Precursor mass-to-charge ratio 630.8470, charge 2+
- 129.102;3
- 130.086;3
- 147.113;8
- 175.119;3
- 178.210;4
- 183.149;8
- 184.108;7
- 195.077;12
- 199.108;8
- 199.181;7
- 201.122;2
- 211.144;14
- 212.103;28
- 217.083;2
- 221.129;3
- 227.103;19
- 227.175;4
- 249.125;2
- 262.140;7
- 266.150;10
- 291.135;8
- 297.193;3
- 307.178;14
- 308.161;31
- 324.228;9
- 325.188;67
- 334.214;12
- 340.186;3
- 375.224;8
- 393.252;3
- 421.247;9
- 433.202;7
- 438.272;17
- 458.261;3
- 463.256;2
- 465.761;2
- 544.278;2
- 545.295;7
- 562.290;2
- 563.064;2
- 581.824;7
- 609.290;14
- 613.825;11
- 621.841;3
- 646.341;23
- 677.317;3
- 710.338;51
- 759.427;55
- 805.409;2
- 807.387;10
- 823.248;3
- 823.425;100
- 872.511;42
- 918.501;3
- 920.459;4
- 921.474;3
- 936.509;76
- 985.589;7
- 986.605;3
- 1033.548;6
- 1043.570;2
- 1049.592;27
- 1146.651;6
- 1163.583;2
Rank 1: NPLIITSM(+15.99)LDK
Estimated probability: 99%
Next best: none
Modifications: oxidation on M8
Molecular formula: C55H97N13O18S
Error: -0.1 ppm
Explained intensity: 82%
Backbone bonds with an ion: 9 of 10
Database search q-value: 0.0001
Order not shown by the fragments: S7-M8
Marked peaks:
- y1-18, 129.102
- y1-17, 130.086
- y1, 147.113
- int(PL-28), 183.149
- a2, 184.108
- b2-17, 195.077
- int(LI-28), 199.181
- int(PL), 211.144
- b2, 212.103
- int(LI), 227.175
- y2, 262.140
- a3, 297.193
- b3-18, 307.178
- b3-17, 308.161
- int(PLI), 324.228
- b3, 325.188
- y3, 375.224
- b4-17, 421.247
- b4, 438.272
- y4-64, 458.261
- y5-64, 545.295
- y5, 609.290
- precursor-18(2+), 621.841
- y6-64, 646.341
- y6, 710.338
- y7-64, 759.427
- y7-18, 805.409
- y7, 823.425
- y8-64, 872.511
- y8-18, 918.501
- y8, 936.509
- y9-64, 985.589
- y9, 1049.592
- y10, 1146.651

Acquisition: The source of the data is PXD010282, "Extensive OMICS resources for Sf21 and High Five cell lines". Species in the dataset: Spodoptera frugiperda and Trichoplusia ni. Conditions of this sample: strain: High Five; material: cells; extract: tryptic peptides, high pH reversed-phase prefractionated; method: MaxQuant Andromeda peak list, HCD FTMS. The protein sample was treated with trypsin for digestion. Processing: isotope clusters collapsed and converted to charge 1; other peaks left as measured.